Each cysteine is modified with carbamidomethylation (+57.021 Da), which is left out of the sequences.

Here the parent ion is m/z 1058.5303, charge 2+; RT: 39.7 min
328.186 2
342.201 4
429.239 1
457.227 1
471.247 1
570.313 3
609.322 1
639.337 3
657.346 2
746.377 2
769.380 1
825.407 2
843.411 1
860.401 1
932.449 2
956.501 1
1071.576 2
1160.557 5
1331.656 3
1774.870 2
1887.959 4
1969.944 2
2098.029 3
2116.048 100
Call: IDLVESEGILDADHYGLEK
Confidence: near certain
Elemental formula: C93H146N22O34 | Calculated mass: 2115.0372 Da | Precursor error: +4.2 ppm | Intensity explained: 91% | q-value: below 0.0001 | Source protein: Lon protease (lon, B8GX12) | Protein positions: 307-325 | Measured neutral mass: 2115.046 Da | Stretches of unproven order: I1-D2, V4-E5, E7-G8, L10-D11, A12-D13, Y15-E18
Fragment ions:
328.186 2 internal DLV
342.201 4 b3
429.239 1 y4-NH3
457.227 1 internal DLVE
471.247 1 ?
570.313 3 b5
609.322 1 y5
639.337 3 b6-H2O
657.346 2 b6
746.377 2 y6
769.380 1 ?
825.407 2 b8-H2O
843.411 1 b8
860.401 1 ?
932.449 2 y8
956.501 1 b9
1071.576 2 ?
1160.557 5 y10
1331.656 3 ?
1774.870 2 y16
1887.959 4 y17
1969.944 2 b18
2098.029 3 ?
2116.048 100 precursor

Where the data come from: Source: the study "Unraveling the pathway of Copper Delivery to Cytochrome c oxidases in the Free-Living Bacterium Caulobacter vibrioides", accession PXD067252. The sample was taken from Caulobacter vibrioides NA1000. Conditions of this sample: strain: NA1000; material: whole cells. Proteolytic enzyme: trypsin. Spectra from timsTOF Pro.